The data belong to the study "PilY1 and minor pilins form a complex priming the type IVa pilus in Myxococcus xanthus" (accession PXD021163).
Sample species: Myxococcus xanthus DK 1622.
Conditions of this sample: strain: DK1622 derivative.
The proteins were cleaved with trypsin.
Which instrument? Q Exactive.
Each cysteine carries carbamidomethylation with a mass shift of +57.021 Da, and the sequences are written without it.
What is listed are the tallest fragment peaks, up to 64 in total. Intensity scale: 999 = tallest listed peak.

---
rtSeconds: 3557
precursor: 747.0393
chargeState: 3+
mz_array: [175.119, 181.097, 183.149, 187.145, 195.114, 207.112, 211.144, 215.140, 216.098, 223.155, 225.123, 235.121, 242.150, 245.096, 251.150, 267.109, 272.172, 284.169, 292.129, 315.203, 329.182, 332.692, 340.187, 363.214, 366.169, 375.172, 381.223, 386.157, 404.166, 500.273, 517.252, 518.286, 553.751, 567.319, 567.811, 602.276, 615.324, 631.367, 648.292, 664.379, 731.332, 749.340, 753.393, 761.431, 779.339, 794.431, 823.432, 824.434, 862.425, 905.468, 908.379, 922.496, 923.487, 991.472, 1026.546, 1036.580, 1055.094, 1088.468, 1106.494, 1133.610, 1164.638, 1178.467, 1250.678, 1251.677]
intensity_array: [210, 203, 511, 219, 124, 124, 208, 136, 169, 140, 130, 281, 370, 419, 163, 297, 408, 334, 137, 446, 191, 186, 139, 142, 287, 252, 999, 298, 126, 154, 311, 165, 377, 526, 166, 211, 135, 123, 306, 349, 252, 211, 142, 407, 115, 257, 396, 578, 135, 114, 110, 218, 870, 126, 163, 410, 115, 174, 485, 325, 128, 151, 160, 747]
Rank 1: HEHIMTIEDPIEYLHPHK [0.99]
Mods: none | Molecular formula: C101H151N27O29S | Calculated mass: 2238.0892 Da | Share of listed intensity explained: 48% | Bonds covered: 14 of 17 | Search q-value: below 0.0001 | Observed mass: 2238.096 Da | Order taken from the database: H1-E2, I11-E12, H17-K18
Interpreted peaks:
internal PI-CO: 183.149
internal TI-CO: 187.145
internal PI: 211.144
internal TI: 215.140
internal HI-CO: 223.155
internal HP: 235.121
internal HI: 251.150
b2: 267.109
y2: 284.169
internal PIE: 340.187
y3-H2O: 363.214
b6-H2O^2: 366.169
b6^2: 375.172
y3: 381.223
b3-H2O: 386.157
b3: 404.166
y4-H2O: 500.273
b4: 517.252
y4: 518.286
b9^2: 553.751
b10^2: 602.276
y5: 631.367
b5: 648.292
b6-H2O: 731.332
b6: 749.340
internal PIEYLH: 753.393
y6: 794.431
b7: 862.425
y7-H2O: 905.468
b8: 991.472
b9: 1106.494
y9: 1133.610
Probably mixed in: LQSQLVGYVTVER/2 at m/z 746.41, with y1 175.119, b2 242.150, b3 329.182, y7 823.432, y8 922.496, y11 1250.678